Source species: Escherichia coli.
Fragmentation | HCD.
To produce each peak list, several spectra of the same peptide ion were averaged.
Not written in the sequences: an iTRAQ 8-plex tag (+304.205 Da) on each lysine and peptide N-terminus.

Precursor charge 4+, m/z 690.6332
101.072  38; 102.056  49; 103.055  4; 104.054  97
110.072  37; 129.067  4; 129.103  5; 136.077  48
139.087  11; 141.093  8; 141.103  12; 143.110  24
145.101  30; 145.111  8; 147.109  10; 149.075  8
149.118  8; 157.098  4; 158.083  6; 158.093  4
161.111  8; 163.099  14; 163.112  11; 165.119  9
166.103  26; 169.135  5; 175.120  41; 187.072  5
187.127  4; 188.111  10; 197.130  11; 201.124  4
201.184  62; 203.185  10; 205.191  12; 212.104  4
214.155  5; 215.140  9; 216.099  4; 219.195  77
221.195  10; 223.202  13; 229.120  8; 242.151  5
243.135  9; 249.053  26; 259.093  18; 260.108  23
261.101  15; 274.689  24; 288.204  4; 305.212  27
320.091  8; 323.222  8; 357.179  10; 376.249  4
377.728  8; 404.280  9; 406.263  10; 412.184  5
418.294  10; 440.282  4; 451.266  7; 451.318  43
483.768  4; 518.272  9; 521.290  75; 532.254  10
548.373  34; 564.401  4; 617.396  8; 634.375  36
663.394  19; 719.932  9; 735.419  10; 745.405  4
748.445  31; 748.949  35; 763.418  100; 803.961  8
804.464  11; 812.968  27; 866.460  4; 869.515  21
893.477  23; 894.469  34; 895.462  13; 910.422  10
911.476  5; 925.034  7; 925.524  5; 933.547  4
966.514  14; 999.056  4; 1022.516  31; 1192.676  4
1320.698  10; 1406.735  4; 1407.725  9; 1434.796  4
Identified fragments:
175.12,y1 +R
288.20,y2 +L
451.27,y3 +Y
893.48,y7
663.39,y8^2 +K
719.93,y9^2 +L
748.45,y10^2 +G
812.97,y11^2 +E
869.52,y12^2 +I
933.55,y13^2 +Q
999.06,y14^2 +M
406.26,b1 +T
521.29,b2 +D
634.38,b3 +L
763.42,b4 +E
894.47,b5 +M
1022.52,b6 +Q
158.09,y1-NH3
803.96,y11-H2O^2
804.46,y11-NH3^2
745.41,b4-H2O
925.03,b11-H2O^2
925.52,b11-NH3^2
735.42,a4
866.46,a5
101.07,imm(Q)
102.06,imm(E)
104.05,imm(M)
136.08,imm(Y)
305.21,cleaved tag
748.95,y10^2 isotope
895.46,b5 isotope
Proposed peptides:
1) TDLEMQIEGLKEELAYLR	confident, 99%
Mods: only the fixed ones; Molecular formula: C108[13C]14H203N29[15N]2O38S; Cleavages seen: 14 of 17